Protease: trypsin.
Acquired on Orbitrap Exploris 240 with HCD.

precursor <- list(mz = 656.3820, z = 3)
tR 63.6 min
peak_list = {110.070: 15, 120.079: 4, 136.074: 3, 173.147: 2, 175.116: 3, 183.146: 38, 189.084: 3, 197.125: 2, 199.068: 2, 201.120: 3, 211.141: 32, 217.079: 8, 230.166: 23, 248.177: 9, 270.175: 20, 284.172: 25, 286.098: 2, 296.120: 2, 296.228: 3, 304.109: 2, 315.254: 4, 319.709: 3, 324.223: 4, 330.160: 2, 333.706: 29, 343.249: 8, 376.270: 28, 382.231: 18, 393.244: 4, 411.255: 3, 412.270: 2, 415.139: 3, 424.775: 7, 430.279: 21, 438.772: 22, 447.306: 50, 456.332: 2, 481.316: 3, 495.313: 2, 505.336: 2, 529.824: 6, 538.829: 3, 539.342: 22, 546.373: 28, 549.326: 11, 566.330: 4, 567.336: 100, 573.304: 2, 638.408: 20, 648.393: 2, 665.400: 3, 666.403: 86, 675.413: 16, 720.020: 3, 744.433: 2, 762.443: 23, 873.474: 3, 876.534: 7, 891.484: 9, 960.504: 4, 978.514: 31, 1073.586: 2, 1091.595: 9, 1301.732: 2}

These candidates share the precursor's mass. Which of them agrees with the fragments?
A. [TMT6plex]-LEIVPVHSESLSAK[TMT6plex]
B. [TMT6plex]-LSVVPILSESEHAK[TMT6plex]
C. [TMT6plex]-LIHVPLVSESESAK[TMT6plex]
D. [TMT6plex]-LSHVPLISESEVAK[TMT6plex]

It's D: [TMT6plex]-LSHVPLISESEVAK[TMT6plex]. Matched b and y ions by option: 4 for A, 4 for B, 4 for C and 20 for D.

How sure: very strong, 99%
Identified fragments: imm(H) 110.070; internal PL-CO 183.146; internal SE-CO 189.084; internal VP 197.125; internal SE-H2O 199.068; internal IS 201.120; internal PL 211.141; internal SE 217.079; whole tag 230.166; b3++ 284.172; internal SES-H2O 286.098; internal SES 304.109; a1 315.254; internal PLI 324.223; internal ISE 330.160; b4++ 333.706; b1 343.249; y1 376.270; b5++ 382.231; internal PLIS 411.255; b2-H2O 412.270; b2 430.279; b6++ 438.772; y2 447.306; b7++ 495.313; b8-H2O++ 529.824; b8++ 538.829; a3 539.342; y3 546.373; b3-H2O 549.326; b3 567.336; a4 638.408; b4-H2O 648.393; b4 666.403; y4 675.413; y5-H2O 744.433; y5 762.443; y6-H2O 873.474; b6 876.534; y6 891.484; y7-H2O 960.504; y7 978.514; y8-H2O 1073.586; y8 1091.595; y10 1301.732